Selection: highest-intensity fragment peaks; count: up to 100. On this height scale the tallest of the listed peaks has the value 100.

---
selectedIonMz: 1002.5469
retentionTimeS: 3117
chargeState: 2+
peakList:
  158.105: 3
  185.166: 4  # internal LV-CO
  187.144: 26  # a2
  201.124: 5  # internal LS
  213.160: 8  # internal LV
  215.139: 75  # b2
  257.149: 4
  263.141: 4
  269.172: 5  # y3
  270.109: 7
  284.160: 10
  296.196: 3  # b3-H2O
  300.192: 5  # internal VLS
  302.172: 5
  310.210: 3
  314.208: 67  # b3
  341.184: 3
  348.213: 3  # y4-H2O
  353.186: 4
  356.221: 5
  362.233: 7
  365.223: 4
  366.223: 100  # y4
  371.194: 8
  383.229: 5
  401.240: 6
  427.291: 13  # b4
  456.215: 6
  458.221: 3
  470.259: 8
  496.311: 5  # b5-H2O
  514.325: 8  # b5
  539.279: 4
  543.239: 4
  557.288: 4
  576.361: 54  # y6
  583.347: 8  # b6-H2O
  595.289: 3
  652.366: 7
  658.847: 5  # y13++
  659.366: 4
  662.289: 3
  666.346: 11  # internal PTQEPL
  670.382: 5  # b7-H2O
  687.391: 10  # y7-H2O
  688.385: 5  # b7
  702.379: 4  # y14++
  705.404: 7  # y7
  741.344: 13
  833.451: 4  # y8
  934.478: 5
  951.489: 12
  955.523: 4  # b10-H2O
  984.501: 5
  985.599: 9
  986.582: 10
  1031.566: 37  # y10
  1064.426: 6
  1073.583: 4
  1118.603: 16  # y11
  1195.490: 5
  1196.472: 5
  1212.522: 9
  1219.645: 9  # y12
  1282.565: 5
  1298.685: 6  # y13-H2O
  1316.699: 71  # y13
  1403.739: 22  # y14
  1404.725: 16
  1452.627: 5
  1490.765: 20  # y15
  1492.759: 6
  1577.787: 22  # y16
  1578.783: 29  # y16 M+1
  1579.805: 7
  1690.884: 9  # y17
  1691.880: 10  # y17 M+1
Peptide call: TLVLSSSPTSPTQEPLPGGK(+8.01) [99%]
Elemental formula: C81[13C]6H146N20[15N]2O31
Monoisotopic mass: 2003.0666 Da
Mass error: +6.3 ppm
Bonds covered: 14 of 19
Taxon: Homo sapiens
Residues the ladder does not order: T1-L2, P11-T12, P15-L16, G18-K20

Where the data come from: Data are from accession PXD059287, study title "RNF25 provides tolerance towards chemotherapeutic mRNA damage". Material from Homo sapiens was analysed. Recorded for this sample: strain: HAP1; material: cells; dose: 5 µM; time: 4 hours; extract: diGly (ubiquitin remnant) peptide enrichment. Protein cleavage by trypsin. Acquisition: HCD on Q Exactive Plus.